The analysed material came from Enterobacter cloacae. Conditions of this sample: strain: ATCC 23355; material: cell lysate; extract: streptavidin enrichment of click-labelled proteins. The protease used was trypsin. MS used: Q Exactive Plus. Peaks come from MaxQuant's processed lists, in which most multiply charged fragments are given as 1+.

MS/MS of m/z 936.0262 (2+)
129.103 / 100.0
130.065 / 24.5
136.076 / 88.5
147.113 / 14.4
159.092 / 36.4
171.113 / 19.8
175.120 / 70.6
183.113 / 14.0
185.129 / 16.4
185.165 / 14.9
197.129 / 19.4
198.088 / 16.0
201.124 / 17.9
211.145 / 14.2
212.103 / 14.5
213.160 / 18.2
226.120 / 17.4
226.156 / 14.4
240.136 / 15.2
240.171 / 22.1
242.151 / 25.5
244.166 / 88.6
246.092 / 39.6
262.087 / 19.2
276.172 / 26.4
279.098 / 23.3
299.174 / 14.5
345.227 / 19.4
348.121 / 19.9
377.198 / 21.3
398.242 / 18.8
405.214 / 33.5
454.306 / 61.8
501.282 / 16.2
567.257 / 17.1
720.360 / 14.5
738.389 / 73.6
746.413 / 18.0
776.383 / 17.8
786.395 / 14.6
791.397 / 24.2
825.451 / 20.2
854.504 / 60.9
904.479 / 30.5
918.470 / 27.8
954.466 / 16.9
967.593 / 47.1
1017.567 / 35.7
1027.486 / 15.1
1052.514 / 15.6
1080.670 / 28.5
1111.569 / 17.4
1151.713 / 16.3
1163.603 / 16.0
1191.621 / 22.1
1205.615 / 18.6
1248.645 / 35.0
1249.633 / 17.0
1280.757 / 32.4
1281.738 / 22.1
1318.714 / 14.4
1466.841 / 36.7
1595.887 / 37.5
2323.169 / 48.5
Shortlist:
1. FKESVEAILGETLPLPK (0.99)
PTMs: none; Bond coverage: 10 of 16; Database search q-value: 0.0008; Precursor neutral mass: 1870.038 Da; Stretches of unproven order: F1-K2, S4-V5, G10-L13, P14-L15
Assignments: 147.11 (y1), 244.17 (y2), 454.31 (y4), 854.50 (y8), 967.59 (y9), 1080.67 (y10), 1151.71 (y11), 1280.76 (y12), 1466.84 (y14), 1595.89 (y15), 276.17 (b2), 405.21 (b3), 720.36 (b6), 791.40 (b7), 904.48 (b8), 1017.57 (b9), 129.10 (y1-H2O), 226.16 (y2-H2O)